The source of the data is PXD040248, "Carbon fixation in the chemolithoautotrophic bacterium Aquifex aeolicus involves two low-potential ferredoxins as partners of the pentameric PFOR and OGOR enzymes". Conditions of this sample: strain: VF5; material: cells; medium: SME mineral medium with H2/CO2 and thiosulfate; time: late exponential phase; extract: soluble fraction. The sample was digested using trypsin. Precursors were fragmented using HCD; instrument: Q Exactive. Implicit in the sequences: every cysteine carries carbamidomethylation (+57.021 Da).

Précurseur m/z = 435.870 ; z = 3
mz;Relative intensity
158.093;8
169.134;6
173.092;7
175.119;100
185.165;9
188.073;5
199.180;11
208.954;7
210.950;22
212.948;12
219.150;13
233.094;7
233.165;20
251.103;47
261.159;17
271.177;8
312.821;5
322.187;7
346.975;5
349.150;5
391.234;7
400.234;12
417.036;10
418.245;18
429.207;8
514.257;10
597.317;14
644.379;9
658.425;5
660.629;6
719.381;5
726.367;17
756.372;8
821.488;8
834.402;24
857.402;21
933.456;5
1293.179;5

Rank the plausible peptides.
DYGLMEMYKR
Estimated confidence: firm
Alternative assignments: none in contention

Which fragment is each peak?
175.12 -> y(1), 597.32 -> y(4), 726.37 -> y(5), 857.40 -> y(6), 429.21 -> y(6)(2+), 514.26 -> y(8)(2+), 158.09 -> y(1)-NH3, 251.10 -> a(2)